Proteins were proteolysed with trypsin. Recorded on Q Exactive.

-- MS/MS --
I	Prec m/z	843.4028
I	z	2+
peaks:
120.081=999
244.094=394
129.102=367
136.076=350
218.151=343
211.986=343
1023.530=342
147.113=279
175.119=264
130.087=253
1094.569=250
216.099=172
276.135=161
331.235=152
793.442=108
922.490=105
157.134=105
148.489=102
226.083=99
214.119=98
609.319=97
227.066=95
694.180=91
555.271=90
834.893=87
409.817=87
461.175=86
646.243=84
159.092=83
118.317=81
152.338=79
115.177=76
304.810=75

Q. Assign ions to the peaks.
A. y1 = 147.113, y2 = 218.151, y3 = 331.235, y5 = 609.319, y7 = 793.442, y8 = 922.490, y9 = 1023.530, y10 = 1094.569, b2 = 244.094, y1-H2O = 129.102, y1-NH3 = 130.087, b2-H2O = 226.083, b2-NH3 = 227.066, b4-NH3 = 461.175, b6-NH3 = 646.243, a2 = 216.099, precursor-NH3²⁺ = 834.893, Imm-F = 120.081, Imm-Y = 136.076

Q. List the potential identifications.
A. QDFSNATELADYLAK (99%)

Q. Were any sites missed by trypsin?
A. None.

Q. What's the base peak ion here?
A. The peak at m/z 120.081 is assigned to Imm-F, which represents the immonium ion of phenylalanine.

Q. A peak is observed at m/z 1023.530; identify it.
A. At m/z 1023.530 the ion is y9, which denotes the last 9 residues (TELADYLAK), charge 1+.

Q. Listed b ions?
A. b2.